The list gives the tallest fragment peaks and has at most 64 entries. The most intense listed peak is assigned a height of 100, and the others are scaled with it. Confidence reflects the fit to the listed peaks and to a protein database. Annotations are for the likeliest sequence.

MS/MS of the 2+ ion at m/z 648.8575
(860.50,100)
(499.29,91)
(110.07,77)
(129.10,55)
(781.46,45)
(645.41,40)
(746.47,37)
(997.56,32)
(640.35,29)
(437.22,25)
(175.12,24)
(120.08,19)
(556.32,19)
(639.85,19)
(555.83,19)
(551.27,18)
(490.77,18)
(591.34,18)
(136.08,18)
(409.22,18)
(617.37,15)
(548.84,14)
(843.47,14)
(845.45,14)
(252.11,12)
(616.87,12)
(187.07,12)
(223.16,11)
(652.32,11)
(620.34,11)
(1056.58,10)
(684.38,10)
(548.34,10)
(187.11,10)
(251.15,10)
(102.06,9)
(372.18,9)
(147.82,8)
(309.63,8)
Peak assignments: {"860.50": "y7", "499.29": "y8(2+)", "110.07": "imm H", "645.41": "y5", "746.47": "y6", "997.56": "y8", "640.35": "parent-NH3(2+)", "437.22": "b4", "175.12": "y1", "120.08": "imm F", "639.85": "parent-H2O(2+)", "555.83": "y9(2+)", "551.27": "b5", "490.77": "y8-NH3(2+)", "591.34": "y10(2+)", "409.22": "a4", "843.47": "y7-NH3", "252.11": "internal HN", "187.07": "b2", "223.16": "internal LH-CO", "652.32": "b6", "251.15": "internal LH"}
Potential peptides:
* DALHNTPLFIR [0.99]
Molecular formula: C59H93N17O16 | Theoretical neutral mass: 1295.6986 Da | Precursor error: +1.4 ppm | Explained intensity: 70% | Bond coverage: 7 of 10 | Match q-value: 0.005 | Neutral mass: 1295.700 Da | Cleavage: one end was not made by the enzyme

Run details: Conditions of this sample: material: cells; genotype: wild type; treatment: electron donor: ethanol; dose: 20 mM; medium: sulfate basal medium with cobalt and vitamin B12; time: mid-exponential phase. The proteins underwent trypsin digestion. MS instrument: Orbitrap Exploris 480 | fragmentation: HCD.